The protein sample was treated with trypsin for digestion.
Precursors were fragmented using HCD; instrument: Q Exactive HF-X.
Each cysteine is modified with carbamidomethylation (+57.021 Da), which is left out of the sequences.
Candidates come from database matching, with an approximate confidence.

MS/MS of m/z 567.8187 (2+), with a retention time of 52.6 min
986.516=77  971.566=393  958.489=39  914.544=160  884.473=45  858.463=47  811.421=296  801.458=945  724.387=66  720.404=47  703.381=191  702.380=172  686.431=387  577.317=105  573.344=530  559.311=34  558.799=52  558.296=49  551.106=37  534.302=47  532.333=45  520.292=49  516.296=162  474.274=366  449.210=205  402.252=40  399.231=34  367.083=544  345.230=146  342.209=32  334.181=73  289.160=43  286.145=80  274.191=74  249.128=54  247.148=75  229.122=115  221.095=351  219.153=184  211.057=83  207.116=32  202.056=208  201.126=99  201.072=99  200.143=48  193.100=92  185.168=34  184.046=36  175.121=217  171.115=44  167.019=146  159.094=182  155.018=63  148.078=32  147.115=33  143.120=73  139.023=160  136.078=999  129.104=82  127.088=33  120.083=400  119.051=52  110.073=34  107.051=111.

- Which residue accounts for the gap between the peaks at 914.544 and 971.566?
  With a residue mass of 57.021, glycine (G) matches the gap of 57.022.

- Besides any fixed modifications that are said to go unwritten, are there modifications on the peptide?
  The answer is no.

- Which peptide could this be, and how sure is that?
  1. YGIDLVEAVR: confident, 99%

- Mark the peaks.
  136.08: immonium Y
143.12: int. GI-CO
171.12: int. GI
175.12: y1
193.10: a2
201.13: int. ID-CO
221.10: b2
229.12: int. ID
274.19: y2
286.15: int. GID
334.18: b3
342.21: int. IDL
345.23: y3
399.23: int. GIDL
449.21: b4
474.27: y4
559.31: parent-NH3 2+
573.34: y5
686.43: y6
801.46: y7
914.54: y8
971.57: y9
Likely co-fragmented peptide: KILSYDYLWNQVR (3+, m/z 566.65): y3 402.25, y4 516.30, y5 702.38, b6 720.40